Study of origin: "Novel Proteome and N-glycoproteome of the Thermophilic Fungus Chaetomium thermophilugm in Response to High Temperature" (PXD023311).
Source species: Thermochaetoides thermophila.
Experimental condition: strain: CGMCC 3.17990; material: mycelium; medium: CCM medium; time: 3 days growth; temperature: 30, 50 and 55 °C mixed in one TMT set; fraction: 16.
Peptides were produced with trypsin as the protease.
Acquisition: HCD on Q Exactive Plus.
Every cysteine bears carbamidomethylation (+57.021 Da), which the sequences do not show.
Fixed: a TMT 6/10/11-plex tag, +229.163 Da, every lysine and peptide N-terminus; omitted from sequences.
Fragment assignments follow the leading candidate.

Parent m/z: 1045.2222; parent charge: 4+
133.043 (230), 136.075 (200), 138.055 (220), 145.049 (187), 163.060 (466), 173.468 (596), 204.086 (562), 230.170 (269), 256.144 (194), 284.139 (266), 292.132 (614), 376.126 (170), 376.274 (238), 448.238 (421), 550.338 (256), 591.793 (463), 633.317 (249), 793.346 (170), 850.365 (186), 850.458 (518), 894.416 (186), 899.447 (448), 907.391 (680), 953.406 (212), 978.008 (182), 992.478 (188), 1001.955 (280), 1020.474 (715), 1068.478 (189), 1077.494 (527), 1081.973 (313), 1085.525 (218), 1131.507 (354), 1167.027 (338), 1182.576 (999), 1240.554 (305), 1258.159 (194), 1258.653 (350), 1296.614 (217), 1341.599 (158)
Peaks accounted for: no assignments
Proposed sequence: no peptide assigned